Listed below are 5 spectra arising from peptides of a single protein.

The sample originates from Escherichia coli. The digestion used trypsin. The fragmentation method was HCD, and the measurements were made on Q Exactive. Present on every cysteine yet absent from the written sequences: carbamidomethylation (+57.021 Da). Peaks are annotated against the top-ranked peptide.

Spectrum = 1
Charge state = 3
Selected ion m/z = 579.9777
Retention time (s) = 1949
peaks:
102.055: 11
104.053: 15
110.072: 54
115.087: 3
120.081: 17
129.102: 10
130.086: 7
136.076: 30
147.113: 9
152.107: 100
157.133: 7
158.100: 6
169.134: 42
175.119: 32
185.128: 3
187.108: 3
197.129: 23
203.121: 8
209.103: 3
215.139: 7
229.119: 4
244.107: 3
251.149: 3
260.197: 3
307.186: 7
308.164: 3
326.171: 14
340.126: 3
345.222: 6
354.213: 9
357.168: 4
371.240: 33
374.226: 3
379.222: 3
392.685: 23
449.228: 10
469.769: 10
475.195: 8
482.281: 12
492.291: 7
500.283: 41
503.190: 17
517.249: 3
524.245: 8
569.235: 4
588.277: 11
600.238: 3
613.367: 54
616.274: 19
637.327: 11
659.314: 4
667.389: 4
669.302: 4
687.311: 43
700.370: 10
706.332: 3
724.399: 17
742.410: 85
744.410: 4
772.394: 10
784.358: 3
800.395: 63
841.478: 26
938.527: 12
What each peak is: {"y5": 742.41, "b7": 800.40, "y4": 613.37, "H immonium": 110.07, "b6": 687.31, "internal PV-CO": 169.13, "y3": 500.28, "y2": 371.24, "y1": 175.12, "Y immonium": 136.08, "y6": 841.48, "internal PV": 197.13, "b5": 616.27, "y5-H2O": 724.40, "b4": 503.19, "internal EK(cr)": 326.17, "y7": 938.53, "E immonium": 102.06, "a5": 588.28, "a7": 772.39, "y7^2": 469.77, "b8^2": 449.23, "y2-NH3": 354.21, "a4": 475.20, "internal IA-CO": 157.13, "y4^2": 307.19, "a6": 659.31, "b6-H2O": 669.30, "y12^2": 744.41, "internal VE": 229.12, "internal HI": 251.15, "internal IA": 185.13, "internal SDH": 340.13}
Potential peptides:
  YSDHIALPVEIEK(cr)R	0.99

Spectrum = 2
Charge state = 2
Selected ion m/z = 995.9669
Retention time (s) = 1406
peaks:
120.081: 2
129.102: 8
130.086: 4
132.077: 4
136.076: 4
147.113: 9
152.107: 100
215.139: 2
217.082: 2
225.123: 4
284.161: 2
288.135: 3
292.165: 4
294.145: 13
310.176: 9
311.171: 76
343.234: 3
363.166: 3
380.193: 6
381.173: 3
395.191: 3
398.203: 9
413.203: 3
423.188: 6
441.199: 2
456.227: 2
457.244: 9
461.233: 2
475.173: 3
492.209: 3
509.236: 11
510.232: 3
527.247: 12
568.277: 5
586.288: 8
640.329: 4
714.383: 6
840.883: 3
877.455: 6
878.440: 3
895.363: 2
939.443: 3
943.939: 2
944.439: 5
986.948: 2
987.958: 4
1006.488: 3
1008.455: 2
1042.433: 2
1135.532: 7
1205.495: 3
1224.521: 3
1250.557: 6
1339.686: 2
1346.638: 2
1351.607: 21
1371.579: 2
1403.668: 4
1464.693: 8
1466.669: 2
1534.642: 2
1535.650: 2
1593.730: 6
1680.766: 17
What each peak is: {"b2": 311.17, "y10": 1351.61, "y13": 1680.77, "b2-NH3": 294.15, "b4": 527.25, "b4-H2O": 509.24, "y1": 147.11, "y2": 310.18, "b3": 398.20, "y3": 457.24, "y1-H2O": 129.10, "y11": 1464.69, "y4": 586.29, "y8": 1135.53, "y9": 1250.56, "b3-H2O": 380.19, "y12": 1593.73, "y5": 714.38, "y4-H2O": 568.28, "y1-NH3": 130.09, "Y immonium": 136.08, "b5": 640.33, "y2-H2O": 292.17, "internal K(cr)SE-H2O": 395.19, "y7": 1006.49, "internal K(cr)SE": 413.20, "b3-NH3": 381.17, "y13^2": 840.88, "internal K(cr)S": 284.16, "F immonium": 120.08, "internal SE": 217.08, "internal IT": 215.14}
Potential peptides:
  NK(cr)SEITDEEYKEFYK	0.99

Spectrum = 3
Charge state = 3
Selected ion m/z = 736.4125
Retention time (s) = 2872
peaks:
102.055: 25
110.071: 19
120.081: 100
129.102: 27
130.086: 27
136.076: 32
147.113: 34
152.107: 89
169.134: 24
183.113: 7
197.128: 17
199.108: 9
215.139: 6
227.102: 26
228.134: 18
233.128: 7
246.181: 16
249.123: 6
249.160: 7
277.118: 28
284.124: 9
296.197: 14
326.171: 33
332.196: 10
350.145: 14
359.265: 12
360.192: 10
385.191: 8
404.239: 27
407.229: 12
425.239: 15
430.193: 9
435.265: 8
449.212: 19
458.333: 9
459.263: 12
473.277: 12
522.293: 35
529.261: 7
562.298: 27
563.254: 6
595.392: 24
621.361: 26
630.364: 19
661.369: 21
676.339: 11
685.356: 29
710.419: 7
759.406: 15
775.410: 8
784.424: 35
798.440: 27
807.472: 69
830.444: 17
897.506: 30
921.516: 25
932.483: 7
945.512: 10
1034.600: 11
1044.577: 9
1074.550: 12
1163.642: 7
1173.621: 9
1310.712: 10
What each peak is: {"F immonium": 120.08, "y7": 807.47, "b6": 784.42, "internal PEVK(cr)": 522.29, "y1": 147.11, "b3": 326.17, "Y immonium": 136.08, "b7": 897.51, "internal PEVK(cr)Y": 685.36, "internal FE": 277.12, "internal PEVK(cr)YI": 798.44, "internal PDHVL": 562.30, "y7^2": 404.24, "y1-NH3": 130.09, "y1-H2O": 129.10, "internal PE": 227.10, "b5": 621.36, "E immonium": 102.06, "y8": 921.52, "y5": 595.39, "a2": 169.13, "internal PDHVLV": 661.37, "H immonium": 110.07, "internal PDHV": 449.21, "internal LN": 228.13, "b2": 197.13, "y2": 246.18, "b4": 425.24, "internal PDH": 350.15, "internal VK(cr)": 296.20, "y3": 359.27, "internal VK(cr)Y": 459.26, "b4-H2O": 407.23, "internal K(cr)YI": 473.28, "y9": 1034.60, "internal K(cr)Y": 360.19, "internal K(cr)Y-CO": 332.20, "y11": 1310.71, "internal PE-CO": 199.11, "b9": 1173.62, "b8": 1044.58, "y4": 458.33, "y6": 710.42, "y10": 1163.64, "internal FE-CO": 249.12}
Potential peptides:
  VPEVK(cr)YIFELNPDHVLVK	0.85
  PVEVK(cr)YIFELNPDHVLVK	0.05

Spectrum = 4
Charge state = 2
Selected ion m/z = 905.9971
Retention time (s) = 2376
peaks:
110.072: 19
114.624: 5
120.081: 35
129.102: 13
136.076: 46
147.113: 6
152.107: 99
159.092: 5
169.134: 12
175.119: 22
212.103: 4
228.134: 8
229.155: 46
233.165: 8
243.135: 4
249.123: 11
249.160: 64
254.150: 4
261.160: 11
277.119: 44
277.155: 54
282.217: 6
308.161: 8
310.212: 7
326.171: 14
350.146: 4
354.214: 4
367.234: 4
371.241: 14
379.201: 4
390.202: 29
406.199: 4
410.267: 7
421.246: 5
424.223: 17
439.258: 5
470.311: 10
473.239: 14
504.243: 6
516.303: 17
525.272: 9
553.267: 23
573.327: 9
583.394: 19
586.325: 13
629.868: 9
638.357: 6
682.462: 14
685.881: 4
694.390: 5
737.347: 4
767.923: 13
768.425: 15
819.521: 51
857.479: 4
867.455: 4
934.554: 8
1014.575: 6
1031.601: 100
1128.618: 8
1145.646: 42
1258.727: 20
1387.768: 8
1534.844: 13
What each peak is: {"y8": 1031.60, "a2": 249.16, "b2": 277.16, "y6": 819.52, "Y immonium": 136.08, "internal FE": 277.12, "y9": 1145.65, "F immonium": 120.08, "internal IFE": 390.20, "b4": 553.27, "y1": 175.12, "y10": 1258.73, "H immonium": 110.07, "y4": 583.39, "y8^2": 516.30, "b3": 424.22, "y12^2 13C": 768.43, "y5": 682.46, "y2": 371.24, "y12": 1534.84, "y12^2": 767.92, "internal FE-CO": 249.12, "internal IF": 261.16, "y3": 470.31, "y10^2": 629.87, "y9^2": 573.33, "a4": 525.27, "internal IF-CO": 233.17, "y7": 934.55, "y11": 1387.77, "y9-NH3": 1128.62, "internal LN": 228.13, "y8-NH3": 1014.58, "internal FELN": 504.24, "y11^2": 694.39, "internal NP": 212.10, "internal PDH": 350.15, "internal EL": 243.14, "y11-NH3^2": 685.88, "y2-NH3": 354.21}
Potential peptides:
  YIFELNPDHVLVK(cr)R	0.99

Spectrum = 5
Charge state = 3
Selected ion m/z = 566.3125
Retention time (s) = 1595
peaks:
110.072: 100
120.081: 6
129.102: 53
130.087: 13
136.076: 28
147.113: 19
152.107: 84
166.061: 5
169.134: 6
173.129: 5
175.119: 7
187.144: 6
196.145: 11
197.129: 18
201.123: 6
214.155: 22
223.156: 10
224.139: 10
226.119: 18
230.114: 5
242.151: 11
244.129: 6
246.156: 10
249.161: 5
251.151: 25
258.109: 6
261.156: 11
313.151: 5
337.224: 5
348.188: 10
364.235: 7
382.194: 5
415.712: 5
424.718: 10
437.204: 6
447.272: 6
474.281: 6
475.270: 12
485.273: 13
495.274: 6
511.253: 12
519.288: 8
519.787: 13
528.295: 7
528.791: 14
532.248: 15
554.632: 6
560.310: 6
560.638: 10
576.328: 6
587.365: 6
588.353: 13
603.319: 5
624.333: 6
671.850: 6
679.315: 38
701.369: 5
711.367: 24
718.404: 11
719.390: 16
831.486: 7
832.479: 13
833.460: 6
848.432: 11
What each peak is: {"H immonium": 110.07, "y1-H2O": 129.10, "Y immonium": 136.08, "internal LH": 251.15, "y6": 711.37, "a2": 214.16, "y1": 147.11, "b6-NH3": 719.39, "b9-NH3^2": 528.79, "b5-NH3": 588.35, "y1-NH3": 130.09, "b8-NH3^2": 485.27, "b7-NH3": 832.48, "y4": 511.25, "b4-NH3": 475.27, "b2": 242.15, "y2": 261.16, "y7": 848.43, "b6-H2O": 718.40, "internal LH-CO": 223.16, "y7^2": 424.72, "precursor-NH3^3": 560.64, "b2-H2O": 224.14, "y3": 348.19, "internal LLH": 364.24, "b7-H2O": 831.49, "b9-H2O^2": 528.30, "internal LHLM": 495.27, "b4-H2O": 474.28, "y11^2": 671.85, "internal SL": 201.12, "precursor-H2O^3": 560.31, "b5-H2O": 587.37, "y5": 624.33, "y2-NH3": 244.13, "internal HLM": 382.19, "internal SL-CO": 173.13, "b3-H2O": 337.22, "y10^2": 603.32, "y7-H2O^2": 415.71}
Potential peptides:
  QLLHLMIHSLYSNK	0.99

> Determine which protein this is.
Chaperone protein HtpG (htpG, P0A6Z5).

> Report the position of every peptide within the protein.
QLLHLMIHSLYSNK (15-28), YSDHIALPVEIEKR (200-213), NKSEITDEEYKEFYK (237-251), VPEVKYIFELNPDHVLVK (561-578), YIFELNPDHVLVKR (566-579).

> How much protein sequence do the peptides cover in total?
A total of 62 of 624 residues (10%).